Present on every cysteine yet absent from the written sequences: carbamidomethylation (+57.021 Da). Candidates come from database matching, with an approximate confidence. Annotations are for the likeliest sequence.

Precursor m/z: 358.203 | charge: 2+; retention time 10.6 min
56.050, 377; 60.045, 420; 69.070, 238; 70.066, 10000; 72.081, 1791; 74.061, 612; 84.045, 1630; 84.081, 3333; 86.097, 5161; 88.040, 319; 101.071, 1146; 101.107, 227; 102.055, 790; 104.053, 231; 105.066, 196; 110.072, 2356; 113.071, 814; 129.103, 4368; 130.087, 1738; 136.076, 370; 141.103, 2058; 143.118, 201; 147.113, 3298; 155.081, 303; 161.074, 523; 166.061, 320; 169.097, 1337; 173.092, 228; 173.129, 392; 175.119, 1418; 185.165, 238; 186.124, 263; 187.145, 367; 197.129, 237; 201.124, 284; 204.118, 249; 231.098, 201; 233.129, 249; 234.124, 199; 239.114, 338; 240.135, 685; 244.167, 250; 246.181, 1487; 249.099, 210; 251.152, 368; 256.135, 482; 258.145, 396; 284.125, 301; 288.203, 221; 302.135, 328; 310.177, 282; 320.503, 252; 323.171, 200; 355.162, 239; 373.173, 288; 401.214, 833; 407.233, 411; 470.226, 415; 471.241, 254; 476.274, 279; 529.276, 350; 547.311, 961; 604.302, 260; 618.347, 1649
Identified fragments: y1 = 147.113, y2 = 246.181, y4 = 476.274, y5 = 547.311, y6 = 618.347, b2 = 169.097, b3 = 240.135, b5 = 470.226, y1-H2O = 129.103, y1-NH3 = 130.087, b4-H2O = 323.171, a2 = 141.103, internal-AT-H2O = 155.081, internal-AT = 173.092, internal-TE = 231.098, internal-ATE-H2O = 284.125, internal-ATE = 302.135, internal-AATE = 373.173, imm P = 70.066, imm V = 72.081, imm T = 74.061, imm E-H2O = 84.045, imm K-NH3 = 84.081, imm K = 101.107, imm E = 102.055
Top candidate: PAATEVK
Match probability: 75%
Lower-ranked matches: another sequence or form, probability 25%

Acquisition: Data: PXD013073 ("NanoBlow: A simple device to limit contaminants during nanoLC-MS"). Source species: Mus musculus. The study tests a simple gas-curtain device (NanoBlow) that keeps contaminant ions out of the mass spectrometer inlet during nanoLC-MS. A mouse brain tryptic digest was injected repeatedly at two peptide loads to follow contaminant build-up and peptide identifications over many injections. Cleavage enzyme: trypsin. Fragment spectra were generated by HCD and measured on Q Exactive.